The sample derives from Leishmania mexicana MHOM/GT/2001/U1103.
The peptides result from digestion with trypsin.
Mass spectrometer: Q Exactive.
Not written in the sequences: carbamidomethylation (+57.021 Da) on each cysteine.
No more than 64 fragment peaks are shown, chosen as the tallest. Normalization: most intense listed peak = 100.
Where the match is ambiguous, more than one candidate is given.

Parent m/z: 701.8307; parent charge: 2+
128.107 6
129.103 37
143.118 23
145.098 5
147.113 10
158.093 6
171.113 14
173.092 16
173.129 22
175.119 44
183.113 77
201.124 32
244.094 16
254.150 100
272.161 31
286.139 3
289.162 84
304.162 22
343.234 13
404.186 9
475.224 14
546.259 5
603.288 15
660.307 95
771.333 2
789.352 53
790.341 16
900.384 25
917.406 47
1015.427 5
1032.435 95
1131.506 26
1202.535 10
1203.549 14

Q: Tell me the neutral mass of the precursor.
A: With 1.00728 as the proton mass, (m/z − 1.00728) × 2 = 1401.647 Da.

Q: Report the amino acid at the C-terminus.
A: Arginine (R)

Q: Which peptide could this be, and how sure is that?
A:
- VTAVDQEGGAADGGR - confident, 99%

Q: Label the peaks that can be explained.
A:
- 175.119: y1 +R
- 289.162: y3 +GG
- 404.186: y4 +D
- 475.224: y5 +A
- 546.259: y6 +A
- 603.288: y7 +G
- 660.307: y8 +G
- 789.352: y9 +E
- 917.406: y10 +Q
- 1032.435: y11 +D
- 1131.506: y12 +V
- 1202.535: y13 +A
- 201.124: b2 +VT
- 272.161: b3 +A
- 158.093: y1-NH3
- 771.333: y9-H2O
- 900.384: y10-NH3
- 183.113: b2-H2O
- 254.150: b3-H2O
- 173.129: a2
- 143.118: int. AV-CO
- 145.098: int. TA-CO
- 171.113: int. AV
- 173.092: int. TA
- 244.094: int. DQ
- 286.139: int. AVD
- 1203.549: y13 isotope

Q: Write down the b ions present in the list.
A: b2 and b3.

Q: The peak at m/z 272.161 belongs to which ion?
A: The ion at m/z 272.161 is b3, corresponding to the first 3 residues (VTA), charge 1+.

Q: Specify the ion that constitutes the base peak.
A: Peak m/z 254.150 -> b3-H2O: the first 3 residues (VTA), charge 1+ after loss of water.